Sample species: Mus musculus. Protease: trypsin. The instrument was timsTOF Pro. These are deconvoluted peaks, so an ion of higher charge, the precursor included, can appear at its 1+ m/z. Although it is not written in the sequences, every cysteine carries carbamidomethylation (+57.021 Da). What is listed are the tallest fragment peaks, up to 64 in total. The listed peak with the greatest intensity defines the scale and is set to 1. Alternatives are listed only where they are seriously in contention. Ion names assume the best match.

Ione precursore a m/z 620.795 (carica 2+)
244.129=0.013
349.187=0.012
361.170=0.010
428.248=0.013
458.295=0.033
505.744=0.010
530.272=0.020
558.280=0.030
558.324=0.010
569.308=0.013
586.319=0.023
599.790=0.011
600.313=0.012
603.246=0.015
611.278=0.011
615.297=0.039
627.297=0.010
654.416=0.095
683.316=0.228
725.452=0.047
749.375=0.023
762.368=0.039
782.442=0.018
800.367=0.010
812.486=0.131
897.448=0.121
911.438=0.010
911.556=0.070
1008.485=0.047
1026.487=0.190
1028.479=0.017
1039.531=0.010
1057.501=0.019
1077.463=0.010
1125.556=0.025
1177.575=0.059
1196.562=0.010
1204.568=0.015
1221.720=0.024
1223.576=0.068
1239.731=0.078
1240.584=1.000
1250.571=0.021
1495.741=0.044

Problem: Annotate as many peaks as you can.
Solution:
683.316	y6
897.448	y7
1026.487	y8
1125.556	y9
558.280	b4
615.297	b5
762.368	b6
244.129	y2-NH3
1008.485	y8-H2O
1077.463	b9-NH3
1240.584	parent

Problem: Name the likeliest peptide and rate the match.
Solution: DVEK[+86.0368]GFMSNK (0.90)